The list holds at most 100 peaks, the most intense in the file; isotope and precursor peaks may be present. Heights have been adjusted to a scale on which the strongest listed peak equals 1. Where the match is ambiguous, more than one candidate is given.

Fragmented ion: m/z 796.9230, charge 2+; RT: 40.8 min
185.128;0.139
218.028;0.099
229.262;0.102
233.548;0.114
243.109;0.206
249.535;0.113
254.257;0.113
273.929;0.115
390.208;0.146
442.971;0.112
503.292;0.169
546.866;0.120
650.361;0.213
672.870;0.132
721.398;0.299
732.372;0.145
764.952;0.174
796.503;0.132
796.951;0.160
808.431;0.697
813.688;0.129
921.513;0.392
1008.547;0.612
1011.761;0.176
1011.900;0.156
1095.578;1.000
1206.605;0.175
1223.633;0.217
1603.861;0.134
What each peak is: 390.208: y3, 503.292: y4, 650.361: y5, 721.398: y6, 808.431: y7, 921.513: y8, 1008.547: y9, 1095.578: y10, 1223.633: y11, 185.128: b2, 1206.605: y11-NH3, 243.109: internal NQ
Call: IAANQSSISAFLTNR - 0.99
PTMs: none
Elemental formula: C68H113N21O23
Precursor mass error: -0.2 ppm
Intensity explained: 66%
Cleavages seen: 10 of 14
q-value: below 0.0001
Protein: NADH-ubiquinone oxidoreductase chain 5 (CTHT_m000370, G1DJA3)
Protein positions: 158-172
Protein's organism: Chaetomium thermophilum
Stretches of unproven order: I1-A2, A3-N4, T13-R15

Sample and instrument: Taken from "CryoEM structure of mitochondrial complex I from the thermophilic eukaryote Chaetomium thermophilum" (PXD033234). Sampled organism(s): Thermochaetoides thermophila. Mitochondrial complex I was purified from the thermophilic fungus Chaetomium thermophilum for a cryo-EM structure study. A single proteomic run checks the protein composition of the purified complex. Experimental condition: material: purified mitochondrial complex I. The proteins were cleaved with trypsin. How were the spectra acquired? On Orbitrap Fusion Lumos, using HCD.